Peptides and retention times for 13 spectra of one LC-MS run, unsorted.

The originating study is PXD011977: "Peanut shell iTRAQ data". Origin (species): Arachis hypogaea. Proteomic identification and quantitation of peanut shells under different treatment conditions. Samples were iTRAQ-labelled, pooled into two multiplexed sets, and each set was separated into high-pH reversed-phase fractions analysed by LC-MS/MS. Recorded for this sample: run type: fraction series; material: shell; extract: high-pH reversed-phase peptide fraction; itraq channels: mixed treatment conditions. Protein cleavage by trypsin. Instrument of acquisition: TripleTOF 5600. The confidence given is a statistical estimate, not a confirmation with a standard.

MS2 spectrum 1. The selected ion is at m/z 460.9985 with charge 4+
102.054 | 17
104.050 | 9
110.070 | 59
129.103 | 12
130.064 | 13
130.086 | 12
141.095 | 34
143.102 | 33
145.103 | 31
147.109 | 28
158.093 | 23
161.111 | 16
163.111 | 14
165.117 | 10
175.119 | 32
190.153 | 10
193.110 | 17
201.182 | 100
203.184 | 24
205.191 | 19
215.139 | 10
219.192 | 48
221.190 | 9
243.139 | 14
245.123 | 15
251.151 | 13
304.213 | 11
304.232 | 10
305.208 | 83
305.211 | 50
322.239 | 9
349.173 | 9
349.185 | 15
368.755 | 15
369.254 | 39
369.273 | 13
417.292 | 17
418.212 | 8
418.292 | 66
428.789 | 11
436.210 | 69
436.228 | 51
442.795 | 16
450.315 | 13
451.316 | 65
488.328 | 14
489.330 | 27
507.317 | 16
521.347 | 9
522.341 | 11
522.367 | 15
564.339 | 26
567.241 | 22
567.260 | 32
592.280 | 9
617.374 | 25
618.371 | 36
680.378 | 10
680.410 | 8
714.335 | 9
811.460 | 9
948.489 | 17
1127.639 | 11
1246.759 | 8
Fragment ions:
  175.119 y1 +R
  349.185 y3 +SS
  436.210 y4 +S
  567.260 y5 +M
  714.335 y6 +F
  369.254 b1^2 +[iTRAQ8plex]-K[iTRAQ8plex]
  442.795 b2^2 +F
  507.317 b3^2 +E
  564.339 b4^2 +N
  158.093 y1-NH3
  245.123 y2-NH3
  418.212 y4-H2O
  102.054 immonium E
  104.050 immonium M
  305.211 whole tag
Likeliest peptide: [iTRAQ8plex]-K[iTRAQ8plex]FENFMSSSR [almost certain, 99%]
Elution time: 18.4 minutes

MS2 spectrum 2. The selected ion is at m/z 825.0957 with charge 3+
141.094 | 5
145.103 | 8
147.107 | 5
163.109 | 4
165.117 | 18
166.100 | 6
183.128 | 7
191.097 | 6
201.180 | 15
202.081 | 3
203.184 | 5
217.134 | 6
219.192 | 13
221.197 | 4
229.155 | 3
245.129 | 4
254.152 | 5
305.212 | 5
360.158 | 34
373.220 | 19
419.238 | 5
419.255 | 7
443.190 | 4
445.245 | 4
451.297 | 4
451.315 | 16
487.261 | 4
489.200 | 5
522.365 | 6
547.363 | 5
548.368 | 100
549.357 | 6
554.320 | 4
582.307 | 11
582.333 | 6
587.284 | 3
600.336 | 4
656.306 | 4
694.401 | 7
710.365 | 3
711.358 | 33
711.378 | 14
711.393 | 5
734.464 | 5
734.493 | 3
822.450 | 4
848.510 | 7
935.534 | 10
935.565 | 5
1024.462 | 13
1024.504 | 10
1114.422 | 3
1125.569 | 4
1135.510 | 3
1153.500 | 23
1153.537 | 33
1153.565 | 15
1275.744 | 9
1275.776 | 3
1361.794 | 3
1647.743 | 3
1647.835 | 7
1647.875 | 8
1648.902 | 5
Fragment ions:
  451.315 y1 +K[iTRAQ8plex]
  548.368 y2 +P
  734.464 y4 +SV
  848.510 y5 +N
  419.255 b1 +[iTRAQ8plex]-N
  582.307 b2 +Y
  711.358 b3 +E
  1024.504 b6 +PSE
  1153.537 b7 +E
  1647.835 y12-H2O
  1135.510 b7-H2O
  554.320 a2
  305.212 whole tag
Likeliest peptide: [iTRAQ8plex]-NYEPSEEPFDINSVPK[iTRAQ8plex] [almost certain, 99%]
Elution time: 25.9 minutes

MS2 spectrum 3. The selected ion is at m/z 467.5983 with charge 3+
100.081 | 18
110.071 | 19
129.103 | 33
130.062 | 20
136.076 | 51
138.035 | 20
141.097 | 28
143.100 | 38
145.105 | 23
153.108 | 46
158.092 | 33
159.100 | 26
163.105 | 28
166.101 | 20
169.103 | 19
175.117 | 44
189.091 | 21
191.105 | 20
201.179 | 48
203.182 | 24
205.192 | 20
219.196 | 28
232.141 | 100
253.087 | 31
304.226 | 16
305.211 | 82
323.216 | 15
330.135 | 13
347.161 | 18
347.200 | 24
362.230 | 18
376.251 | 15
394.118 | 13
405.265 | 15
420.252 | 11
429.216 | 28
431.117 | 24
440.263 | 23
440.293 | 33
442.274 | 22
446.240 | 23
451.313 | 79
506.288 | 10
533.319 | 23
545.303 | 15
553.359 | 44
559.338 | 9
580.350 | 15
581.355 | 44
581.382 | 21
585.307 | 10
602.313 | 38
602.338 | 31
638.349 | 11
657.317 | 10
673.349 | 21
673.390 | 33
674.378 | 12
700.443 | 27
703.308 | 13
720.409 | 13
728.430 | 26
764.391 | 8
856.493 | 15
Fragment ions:
  175.117 y1 +R
  232.141 y2 +G
  347.161 y3 +D
  446.240 y4 +V
  545.303 y5 +V
  581.355 b2 +[iTRAQ8plex]-YL
  728.430 b3 +F
  856.493 b5 +AG
  158.092 y1-NH3
  330.135 y3-NH3
  429.216 y4-NH3
  585.307 y6-NH3
  553.359 a2
  700.443 a3
  136.076 immonium Y
  305.211 whole tag
Likeliest peptide: [iTRAQ8plex]-YLFAGVVDGR [almost certain, 99%]
Elution time: 29.5 minutes

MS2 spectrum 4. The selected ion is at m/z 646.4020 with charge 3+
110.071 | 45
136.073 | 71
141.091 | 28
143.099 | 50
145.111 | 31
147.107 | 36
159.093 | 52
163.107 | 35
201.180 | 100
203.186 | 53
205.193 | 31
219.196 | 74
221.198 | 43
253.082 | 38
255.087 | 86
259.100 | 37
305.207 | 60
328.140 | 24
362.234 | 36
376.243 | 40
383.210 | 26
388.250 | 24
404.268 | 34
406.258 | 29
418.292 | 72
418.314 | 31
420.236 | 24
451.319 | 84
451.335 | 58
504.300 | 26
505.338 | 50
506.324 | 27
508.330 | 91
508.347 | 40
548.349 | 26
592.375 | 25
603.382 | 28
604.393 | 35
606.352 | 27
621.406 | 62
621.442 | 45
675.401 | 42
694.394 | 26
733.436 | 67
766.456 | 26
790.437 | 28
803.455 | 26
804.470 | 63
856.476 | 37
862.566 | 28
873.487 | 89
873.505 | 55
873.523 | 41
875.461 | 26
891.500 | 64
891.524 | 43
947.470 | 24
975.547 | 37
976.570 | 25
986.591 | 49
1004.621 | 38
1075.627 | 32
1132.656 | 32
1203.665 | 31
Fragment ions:
  451.319 y1 +K[iTRAQ8plex]
  508.347 y2 +G
  862.566 y6
  418.292 b1 +[iTRAQ8plex]-I
  505.338 b2 +S
  604.393 b3 +V
  733.436 b4 +E
  804.470 b5 +A
  891.500 b6 +S
  1075.627 b8 +LA
  1132.656 b9 +G
  1203.665 b10 +A
  873.505 b6-H2O
  986.591 b7-H2O
Likeliest peptide: [iTRAQ8plex]-ISVEASLAGAIIGK[iTRAQ8plex] [almost certain, 99%]
Elution time: 44.0 minutes

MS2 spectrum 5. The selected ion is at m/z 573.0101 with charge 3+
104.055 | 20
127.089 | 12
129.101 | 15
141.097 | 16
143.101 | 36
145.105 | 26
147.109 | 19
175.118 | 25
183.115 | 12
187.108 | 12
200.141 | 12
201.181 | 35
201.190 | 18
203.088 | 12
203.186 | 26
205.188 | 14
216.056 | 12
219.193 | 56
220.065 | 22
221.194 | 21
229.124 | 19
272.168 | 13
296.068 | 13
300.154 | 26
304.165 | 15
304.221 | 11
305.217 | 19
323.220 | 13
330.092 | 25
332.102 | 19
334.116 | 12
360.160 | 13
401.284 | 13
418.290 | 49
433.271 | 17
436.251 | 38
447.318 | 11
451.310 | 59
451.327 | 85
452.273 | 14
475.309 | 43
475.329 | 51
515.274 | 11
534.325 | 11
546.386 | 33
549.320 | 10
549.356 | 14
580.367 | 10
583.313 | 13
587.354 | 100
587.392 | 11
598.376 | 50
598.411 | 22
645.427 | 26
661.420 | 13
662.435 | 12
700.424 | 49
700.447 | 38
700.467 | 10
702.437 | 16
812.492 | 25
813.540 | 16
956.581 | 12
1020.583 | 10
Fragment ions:
  451.310 y1 +K[iTRAQ8plex]
  598.376 y2 +F
  812.492 y4 +DV
  418.290 b1 +[iTRAQ8plex]-I
  475.309 b2 +G
  645.427 b4 +VA
  1020.583 b7 +M[Oxidation]LD
  447.318 a2
  546.386 a3
  104.055 immonium M
Likeliest peptide: [iTRAQ8plex]-IGVAM[Oxidation]LDVFK[iTRAQ8plex] [almost certain, 98%]
Elution time: 51.9 minutes

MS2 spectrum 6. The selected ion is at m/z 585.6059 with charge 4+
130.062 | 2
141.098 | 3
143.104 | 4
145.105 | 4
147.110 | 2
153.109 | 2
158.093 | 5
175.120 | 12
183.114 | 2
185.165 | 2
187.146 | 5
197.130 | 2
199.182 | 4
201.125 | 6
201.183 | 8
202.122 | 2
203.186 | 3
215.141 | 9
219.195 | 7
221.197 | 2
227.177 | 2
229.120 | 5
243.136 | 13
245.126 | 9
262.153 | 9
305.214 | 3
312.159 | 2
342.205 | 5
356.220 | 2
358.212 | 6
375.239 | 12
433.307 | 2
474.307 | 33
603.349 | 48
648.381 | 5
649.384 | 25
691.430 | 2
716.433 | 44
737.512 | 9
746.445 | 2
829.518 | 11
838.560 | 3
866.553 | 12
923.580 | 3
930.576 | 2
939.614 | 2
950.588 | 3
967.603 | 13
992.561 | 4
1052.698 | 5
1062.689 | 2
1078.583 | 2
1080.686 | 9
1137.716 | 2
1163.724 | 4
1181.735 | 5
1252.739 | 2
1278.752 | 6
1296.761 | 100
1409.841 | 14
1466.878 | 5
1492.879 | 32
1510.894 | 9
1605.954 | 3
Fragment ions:
  175.120 y1 +R
  262.153 y2 +S
  375.239 y3 +L
  474.307 y4 +V
  603.349 y5 +E
  716.433 y6 +I
  829.518 y7 +I
  930.576 y8 +T
  737.512 b1 +[iTRAQ8plex]-K[iTRAQ8plex]
  866.553 b2 +E
  967.603 b3 +T
  1080.686 b4 +L
  1181.735 b5 +T
  1296.761 b6 +D
  1409.841 b7 +L
  1510.894 b8 +T
  158.093 y1-NH3
  245.126 y2-NH3
  358.212 y3-NH3
  950.588 b3-NH3
  1062.689 b4-H2O
  1163.724 b5-H2O
  1278.752 b6-H2O
  1492.879 b8-H2O
  1605.954 b9-H2O
  838.560 a2
  939.614 a3
  1052.698 a4
  183.114 internal-LS-H2O
  187.146 internal-TL-CO
  197.130 internal-TL-H2O
  199.182 internal-II-CO
  201.125 internal-LS
  215.141 internal-TL
  227.177 internal-II
  229.120 internal-DL
  243.136 internal-IE
  342.205 internal-IEV
  356.220 internal-IIE
  305.214 whole tag
Likeliest peptide: [iTRAQ8plex]-K[iTRAQ8plex]ETLTDLTIIEVLSR [almost certain, 99%]
Elution time: 47.2 minutes

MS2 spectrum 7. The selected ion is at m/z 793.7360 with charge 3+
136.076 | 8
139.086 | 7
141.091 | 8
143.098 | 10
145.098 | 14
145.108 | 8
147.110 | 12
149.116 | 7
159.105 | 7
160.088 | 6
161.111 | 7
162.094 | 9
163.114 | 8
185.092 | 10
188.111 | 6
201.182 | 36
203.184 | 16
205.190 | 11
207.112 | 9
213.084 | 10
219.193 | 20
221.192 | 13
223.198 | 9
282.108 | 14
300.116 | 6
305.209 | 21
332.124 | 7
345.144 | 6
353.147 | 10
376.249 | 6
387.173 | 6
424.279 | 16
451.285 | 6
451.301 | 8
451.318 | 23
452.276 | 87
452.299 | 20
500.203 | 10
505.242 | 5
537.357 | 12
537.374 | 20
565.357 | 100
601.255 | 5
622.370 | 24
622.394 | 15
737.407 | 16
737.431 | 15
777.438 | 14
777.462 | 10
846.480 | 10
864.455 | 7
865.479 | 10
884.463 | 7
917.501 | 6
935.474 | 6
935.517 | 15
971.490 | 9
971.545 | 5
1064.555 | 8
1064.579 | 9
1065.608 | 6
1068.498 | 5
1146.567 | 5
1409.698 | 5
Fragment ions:
  451.318 y1 +K[iTRAQ8plex]
  622.394 y3 +GN
  737.407 y4 +D
  884.463 y5 +F
  452.276 b1 +[iTRAQ8plex]-F
  565.357 b2 +L
  777.438 b4 +PD
  935.517 b6 +SA
  1064.555 b7 +E
  846.480 b5-H2O
  917.501 b6-H2O
  424.279 a1
  537.374 a2
  282.108 internal-PDS-H2O
  300.116 internal-PDS
  305.209 whole tag
Likeliest peptide: [iTRAQ8plex]-FLPDSAETQDSFDGNK[iTRAQ8plex] [almost certain, 99%]
Elution time: 24.8 minutes

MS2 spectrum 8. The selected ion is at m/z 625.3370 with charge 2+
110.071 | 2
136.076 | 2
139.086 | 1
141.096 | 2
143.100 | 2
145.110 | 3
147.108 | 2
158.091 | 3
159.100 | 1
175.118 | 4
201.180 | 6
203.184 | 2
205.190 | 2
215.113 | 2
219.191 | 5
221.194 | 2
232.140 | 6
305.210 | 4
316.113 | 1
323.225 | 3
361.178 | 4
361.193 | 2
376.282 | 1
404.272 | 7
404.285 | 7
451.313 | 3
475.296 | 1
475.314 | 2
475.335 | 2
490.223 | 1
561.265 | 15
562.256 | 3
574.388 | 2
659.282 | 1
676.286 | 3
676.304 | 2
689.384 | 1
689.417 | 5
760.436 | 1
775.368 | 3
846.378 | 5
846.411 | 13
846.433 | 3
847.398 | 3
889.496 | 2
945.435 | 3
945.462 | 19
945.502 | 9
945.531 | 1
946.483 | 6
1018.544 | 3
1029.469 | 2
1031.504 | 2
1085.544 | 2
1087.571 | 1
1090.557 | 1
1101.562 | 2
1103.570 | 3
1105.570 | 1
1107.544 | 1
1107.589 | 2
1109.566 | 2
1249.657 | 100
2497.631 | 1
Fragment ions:
  175.118 y1 +R
  232.140 y2 +G
  361.178 y3 +E
  490.223 y4 +E
  561.265 y5 +A
  676.286 y6 +D
  775.368 y7 +V
  846.411 y8 +A
  404.285 b1 +[iTRAQ8plex]-V
  475.314 b2 +A
  574.388 b3 +V
  689.417 b4 +D
  760.436 b5 +A
  889.496 b6 +E
  1018.544 b7 +E
  158.091 y1-NH3
  215.113 y2-NH3
  376.282 a1
  316.113 internal-DAE
Likeliest peptide: [iTRAQ8plex]-VAVDAEEGR [almost certain, 99%]
Elution time: 6.8 minutes

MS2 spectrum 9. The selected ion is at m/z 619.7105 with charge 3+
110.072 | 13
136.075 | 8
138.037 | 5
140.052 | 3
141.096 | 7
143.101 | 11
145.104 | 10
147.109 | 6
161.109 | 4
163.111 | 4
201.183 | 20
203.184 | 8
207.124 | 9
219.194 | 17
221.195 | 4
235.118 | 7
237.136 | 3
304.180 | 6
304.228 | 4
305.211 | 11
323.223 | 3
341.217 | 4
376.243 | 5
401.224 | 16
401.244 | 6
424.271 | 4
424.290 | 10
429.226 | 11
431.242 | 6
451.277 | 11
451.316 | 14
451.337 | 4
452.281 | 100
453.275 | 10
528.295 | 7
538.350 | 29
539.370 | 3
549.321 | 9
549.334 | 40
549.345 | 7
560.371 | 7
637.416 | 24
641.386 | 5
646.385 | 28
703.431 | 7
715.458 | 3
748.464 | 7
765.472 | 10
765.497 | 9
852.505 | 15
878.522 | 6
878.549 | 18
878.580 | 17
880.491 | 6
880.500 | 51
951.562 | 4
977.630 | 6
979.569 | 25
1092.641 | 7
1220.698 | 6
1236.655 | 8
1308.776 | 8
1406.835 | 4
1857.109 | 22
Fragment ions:
  451.316 y1 +K[iTRAQ8plex]
  538.350 y2 +S
  637.416 y3 +V
  765.472 y4 +Q
  878.549 y5 +I
  977.630 y6 +V
  1308.776 y9 +PPH
  703.431 y10^2 +P
  452.281 b1 +[iTRAQ8plex]-F
  549.334 b2 +P
  646.385 b3 +P
  880.500 b5 +PH
  979.569 b6 +V
  1092.641 b7 +I
  1220.698 b8 +Q
  1406.835 b10 +VS
  748.464 y4-NH3
  424.290 a1
  852.505 a5
  1857.109 precursor
  207.124 internal-PH-CO
  235.118 internal-PH
  237.136 internal-HV
  341.217 internal-VIQ
  429.226 internal-PPPH
  431.242 internal-PPHV
  528.295 internal-PPPHV
  110.072 immonium H
  305.211 whole tag
Likeliest peptide: [iTRAQ8plex]-FPPPHVIQVSK[iTRAQ8plex] [almost certain, 99%]
Elution time: 18.1 minutes

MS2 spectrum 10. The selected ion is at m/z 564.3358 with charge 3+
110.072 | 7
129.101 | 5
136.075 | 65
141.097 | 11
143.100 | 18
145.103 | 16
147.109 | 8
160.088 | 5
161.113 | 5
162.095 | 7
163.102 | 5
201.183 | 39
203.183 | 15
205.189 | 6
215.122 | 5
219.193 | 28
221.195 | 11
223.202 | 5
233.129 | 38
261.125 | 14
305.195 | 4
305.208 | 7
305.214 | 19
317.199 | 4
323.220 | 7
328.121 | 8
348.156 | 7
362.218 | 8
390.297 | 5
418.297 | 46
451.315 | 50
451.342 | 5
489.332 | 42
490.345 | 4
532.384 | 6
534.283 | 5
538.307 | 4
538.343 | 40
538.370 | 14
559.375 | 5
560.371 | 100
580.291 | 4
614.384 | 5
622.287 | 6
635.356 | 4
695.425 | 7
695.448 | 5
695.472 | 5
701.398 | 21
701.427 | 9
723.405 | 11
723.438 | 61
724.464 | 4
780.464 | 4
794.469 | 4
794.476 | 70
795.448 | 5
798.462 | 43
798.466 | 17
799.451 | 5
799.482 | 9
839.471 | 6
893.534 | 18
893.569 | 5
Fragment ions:
  451.315 y1 +K[iTRAQ8plex]
  538.343 y2 +S
  701.427 y3 +Y
  798.466 y4 +P
  418.297 b1 +[iTRAQ8plex]-L
  489.332 b2 +A
  560.371 b3 +A
  723.438 b4 +Y
  794.469 b5 +A
  893.534 b6 +V
  780.464 y4-H2O
  390.297 a1
  532.384 a3
  233.129 internal-PY-CO
  261.125 internal-PY
  348.156 internal-PYS
  136.075 immonium Y
  305.214 whole tag
Likeliest peptide: [iTRAQ8plex]-LAAYAVPYSK[iTRAQ8plex] [almost certain, 99%]
Elution time: 24.1 minutes

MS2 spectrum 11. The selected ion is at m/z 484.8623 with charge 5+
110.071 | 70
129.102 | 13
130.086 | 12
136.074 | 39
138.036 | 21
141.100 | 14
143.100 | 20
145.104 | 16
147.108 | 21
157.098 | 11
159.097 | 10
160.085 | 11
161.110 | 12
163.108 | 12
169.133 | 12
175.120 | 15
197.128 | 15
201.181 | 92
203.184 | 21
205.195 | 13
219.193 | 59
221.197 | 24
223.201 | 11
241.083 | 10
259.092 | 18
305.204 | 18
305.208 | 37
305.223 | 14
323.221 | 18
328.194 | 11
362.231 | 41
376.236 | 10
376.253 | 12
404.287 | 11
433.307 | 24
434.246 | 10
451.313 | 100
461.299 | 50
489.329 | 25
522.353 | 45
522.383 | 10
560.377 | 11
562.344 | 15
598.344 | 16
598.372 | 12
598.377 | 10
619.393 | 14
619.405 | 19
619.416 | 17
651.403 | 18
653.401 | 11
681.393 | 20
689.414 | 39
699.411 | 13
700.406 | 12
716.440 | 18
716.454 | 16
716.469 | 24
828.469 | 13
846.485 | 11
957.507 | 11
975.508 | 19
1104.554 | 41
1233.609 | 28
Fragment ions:
  451.313 y1 +K[iTRAQ8plex]
  522.353 y2 +A
  619.405 y3 +P
  716.454 y4 +P
  362.231 b1 +[iTRAQ8plex]-G
  461.299 b2 +V
  598.372 b3 +H
  699.411 b4 +T
  846.485 b5 +F
  975.508 b6 +E
  1104.554 b7 +E
  1233.609 b8 +E
  681.393 b4-H2O
  828.469 b5-H2O
  957.507 b6-H2O
  433.307 a2
  110.071 immonium H
Likeliest peptide: [iTRAQ8plex]-GVHTFEEESTSPVPPAK[iTRAQ8plex] [almost certain, 99%]
Elution time: 15.2 minutes

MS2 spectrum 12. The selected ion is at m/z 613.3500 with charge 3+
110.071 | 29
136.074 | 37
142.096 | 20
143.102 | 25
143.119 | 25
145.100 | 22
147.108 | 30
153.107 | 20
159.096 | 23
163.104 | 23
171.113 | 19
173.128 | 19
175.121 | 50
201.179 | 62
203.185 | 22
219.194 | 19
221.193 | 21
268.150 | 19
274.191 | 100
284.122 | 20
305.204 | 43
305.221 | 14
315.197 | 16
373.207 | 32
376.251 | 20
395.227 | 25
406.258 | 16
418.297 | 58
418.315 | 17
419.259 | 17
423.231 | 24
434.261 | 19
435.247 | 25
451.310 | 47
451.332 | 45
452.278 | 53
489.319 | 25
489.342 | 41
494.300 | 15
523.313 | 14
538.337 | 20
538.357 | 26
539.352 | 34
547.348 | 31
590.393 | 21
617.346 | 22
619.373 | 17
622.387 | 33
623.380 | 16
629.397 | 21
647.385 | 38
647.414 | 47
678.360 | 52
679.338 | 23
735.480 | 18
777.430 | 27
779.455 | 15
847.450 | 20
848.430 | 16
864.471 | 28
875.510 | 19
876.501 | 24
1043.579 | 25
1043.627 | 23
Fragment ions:
  175.121 y1 +R
  274.191 y2 +V
  678.360 y6
  777.430 y7 +V
  864.471 y8 +S
  418.297 b1 +[iTRAQ8plex]-L
  489.342 b2 +A
  590.393 b3 +T
  647.414 b4 +G
  875.510 b6 +ID
  847.450 y8-NH3
  629.397 b4-H2O
  1043.627 b8-H2O
Likeliest peptide: [iTRAQ8plex]-LATGIDVSVFAADVR [almost certain, 99%]
Elution time: 44.7 minutes

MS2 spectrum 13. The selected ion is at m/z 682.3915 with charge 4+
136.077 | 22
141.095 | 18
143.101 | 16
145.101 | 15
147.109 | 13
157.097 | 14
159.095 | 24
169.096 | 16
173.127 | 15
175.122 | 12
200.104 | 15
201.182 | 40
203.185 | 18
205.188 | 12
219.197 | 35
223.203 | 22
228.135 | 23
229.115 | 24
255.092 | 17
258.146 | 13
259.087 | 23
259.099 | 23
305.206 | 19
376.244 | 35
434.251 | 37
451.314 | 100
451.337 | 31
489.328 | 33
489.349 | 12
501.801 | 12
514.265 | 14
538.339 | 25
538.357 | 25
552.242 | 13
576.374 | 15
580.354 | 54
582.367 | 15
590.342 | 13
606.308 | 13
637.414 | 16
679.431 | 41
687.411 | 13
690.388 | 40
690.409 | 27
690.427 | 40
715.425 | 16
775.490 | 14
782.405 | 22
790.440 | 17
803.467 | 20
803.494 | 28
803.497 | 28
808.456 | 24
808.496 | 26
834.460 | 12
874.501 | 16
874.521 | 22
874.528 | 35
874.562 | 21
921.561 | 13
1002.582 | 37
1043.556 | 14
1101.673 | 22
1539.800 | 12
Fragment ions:
  451.314 y1 +K[iTRAQ8plex]
  580.354 y2 +E
  679.431 y3 +V
  808.456 y4 +E
  921.561 y5 +I
  376.244 b1 +[iTRAQ8plex]-A
  489.328 b2 +I
  576.374 b3 +S
  690.409 b4 +N
  803.494 b5 +L
  874.528 b6 +A
  1002.582 b7 +Q
  1101.673 b8 +V
Likeliest peptide: [iTRAQ8plex]-AISNLAQVVQTSTTSIEVEK[iTRAQ8plex] [almost certain, 99%]
Elution time: 46.9 minutes